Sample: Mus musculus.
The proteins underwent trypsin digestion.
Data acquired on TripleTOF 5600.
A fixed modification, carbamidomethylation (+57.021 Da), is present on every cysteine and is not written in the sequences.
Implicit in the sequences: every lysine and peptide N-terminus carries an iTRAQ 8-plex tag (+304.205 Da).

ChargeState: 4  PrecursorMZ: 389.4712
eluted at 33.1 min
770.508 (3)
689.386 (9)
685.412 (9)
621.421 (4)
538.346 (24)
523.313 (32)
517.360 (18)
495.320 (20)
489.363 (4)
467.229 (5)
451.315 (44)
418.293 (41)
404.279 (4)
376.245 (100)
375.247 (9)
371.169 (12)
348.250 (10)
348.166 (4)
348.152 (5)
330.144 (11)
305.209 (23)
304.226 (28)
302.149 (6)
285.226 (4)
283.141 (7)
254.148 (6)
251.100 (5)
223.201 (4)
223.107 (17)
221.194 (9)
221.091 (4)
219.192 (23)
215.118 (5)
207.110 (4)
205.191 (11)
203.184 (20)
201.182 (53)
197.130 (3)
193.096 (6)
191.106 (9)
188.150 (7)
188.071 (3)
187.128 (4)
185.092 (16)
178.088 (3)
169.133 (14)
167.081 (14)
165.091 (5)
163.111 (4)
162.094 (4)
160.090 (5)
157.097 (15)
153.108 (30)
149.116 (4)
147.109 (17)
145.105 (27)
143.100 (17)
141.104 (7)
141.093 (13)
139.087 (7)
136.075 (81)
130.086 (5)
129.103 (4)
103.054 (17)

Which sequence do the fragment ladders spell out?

The precursor sits at m/z 389.4712 with charge 4+, so the neutral mass is 1553.856 Da.

With water plus a proton (19.018) as the starting point, the y ladder from the C-terminus reads:
y1 451.315: +432.297 = K(+304.21)
y2 538.346: +87.031 = S
y3 685.412: +147.066 = F
The whole peptide (MH+) lies 869.45 above the last y ion, matching a gap, left open

From the N-terminus, the b series, with one proton (1.007) as its origin:
b1 376.245: +375.238 = A with the terminal +304.21
b2 523.313: +147.068 = F

The complement of y 685.412 lies 347.15 from b 523.313: a gap, left open

What the steps support is AF{347.15}FSK; they leave the rest open.

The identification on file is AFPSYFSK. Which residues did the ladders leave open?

347.15 = PSY (calculated 347.148)
Its calculated mass is 1553.870 Da, and the precursor gives 1553.856.

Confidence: near certain
Fragment annotation:
- 136.075: imm(Y)
- 305.209: cleaved tag
- 330.144: int(PSY-H2O)
- 348.152: int(PSY)
- 348.250: a1
- 376.245: b1
- 451.315: y1
- 495.320: a2
- 523.313: b2
- 538.346: y2
- 685.412: y3
- 689.386: b4-H2O